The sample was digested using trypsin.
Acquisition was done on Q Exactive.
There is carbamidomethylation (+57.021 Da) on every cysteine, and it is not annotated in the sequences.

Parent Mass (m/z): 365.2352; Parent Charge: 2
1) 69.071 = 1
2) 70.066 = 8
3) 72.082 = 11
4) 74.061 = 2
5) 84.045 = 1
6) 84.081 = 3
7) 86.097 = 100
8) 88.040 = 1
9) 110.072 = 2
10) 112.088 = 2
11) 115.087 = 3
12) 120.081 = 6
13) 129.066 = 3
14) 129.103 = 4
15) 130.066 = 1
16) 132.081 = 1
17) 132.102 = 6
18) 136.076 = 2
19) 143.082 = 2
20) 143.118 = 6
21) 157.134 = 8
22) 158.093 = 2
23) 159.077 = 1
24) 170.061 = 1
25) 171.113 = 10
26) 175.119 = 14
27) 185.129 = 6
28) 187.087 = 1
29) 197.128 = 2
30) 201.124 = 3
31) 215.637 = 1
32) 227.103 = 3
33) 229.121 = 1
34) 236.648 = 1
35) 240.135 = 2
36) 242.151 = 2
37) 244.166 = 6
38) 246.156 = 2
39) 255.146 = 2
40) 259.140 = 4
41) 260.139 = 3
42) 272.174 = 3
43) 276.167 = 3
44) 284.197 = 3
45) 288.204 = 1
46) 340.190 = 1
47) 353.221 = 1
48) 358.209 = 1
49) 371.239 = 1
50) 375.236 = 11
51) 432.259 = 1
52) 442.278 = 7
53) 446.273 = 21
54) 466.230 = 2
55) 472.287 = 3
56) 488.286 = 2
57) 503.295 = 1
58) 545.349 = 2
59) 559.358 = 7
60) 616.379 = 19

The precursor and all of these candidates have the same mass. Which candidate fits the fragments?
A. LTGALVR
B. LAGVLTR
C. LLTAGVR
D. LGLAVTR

Option D, LGLAVTR.

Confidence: confident, 99%
Fragment matches:
| m/z | ion |
|---|---|
| 86.097 | imm. L/I |
| 446.273 | y_4 |
| 616.379 | y_6 |
| 175.119 | y_1 |
| 375.236 | y_3 |
| 72.082 | imm. V |
| 171.113 | b_2 |
| 157.134 | internal LA-CO |
| 559.358 | y_5 |
| 143.118 | a_2 |
| 185.129 | internal LA |
| 259.140 | y_2-NH3 |
| 276.167 | y_2 |
| 284.197 | b_3 |
| 201.124 | internal VT |
| 158.093 | y_1-NH3 |
| 242.151 | internal GLA |
| 74.061 | imm. T |
| 112.088 | imm. R-NH3 |
| 358.209 | y_3-NH3 |